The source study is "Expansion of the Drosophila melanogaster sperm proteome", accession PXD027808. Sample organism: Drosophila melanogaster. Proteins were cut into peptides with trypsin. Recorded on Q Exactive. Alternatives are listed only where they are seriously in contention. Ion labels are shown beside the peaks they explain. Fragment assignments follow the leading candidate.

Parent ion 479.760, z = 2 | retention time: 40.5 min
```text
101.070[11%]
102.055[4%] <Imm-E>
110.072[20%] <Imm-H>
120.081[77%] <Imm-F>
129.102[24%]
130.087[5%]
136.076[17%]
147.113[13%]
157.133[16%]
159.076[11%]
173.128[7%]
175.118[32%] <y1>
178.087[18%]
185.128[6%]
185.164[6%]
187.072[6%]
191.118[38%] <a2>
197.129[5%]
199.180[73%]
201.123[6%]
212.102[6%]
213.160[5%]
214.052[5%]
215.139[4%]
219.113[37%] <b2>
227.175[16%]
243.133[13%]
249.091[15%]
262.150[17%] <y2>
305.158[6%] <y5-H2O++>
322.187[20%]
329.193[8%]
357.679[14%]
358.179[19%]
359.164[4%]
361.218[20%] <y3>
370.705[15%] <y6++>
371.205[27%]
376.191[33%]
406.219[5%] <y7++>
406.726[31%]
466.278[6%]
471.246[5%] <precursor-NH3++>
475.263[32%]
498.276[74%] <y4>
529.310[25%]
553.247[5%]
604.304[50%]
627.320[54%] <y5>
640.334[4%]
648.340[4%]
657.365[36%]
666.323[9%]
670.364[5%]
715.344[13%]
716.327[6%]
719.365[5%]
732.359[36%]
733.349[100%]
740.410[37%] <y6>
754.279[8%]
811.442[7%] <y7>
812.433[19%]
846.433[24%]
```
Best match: FAIEHVSR - very high, 99%
Mods: none; Theoretical neutral mass: 957.5032 Da; Share of listed intensity explained: 35%; Cleavages seen: 7 of 7; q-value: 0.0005; From protein: Dynein, axonemal, heavy chain 3, isoform D (Dnah3, Q9VZ77); Residues: 2628-2635; Species: Drosophila melanogaster; Observed mass: 957.505 Da; Residues whose order the peaks leave open: none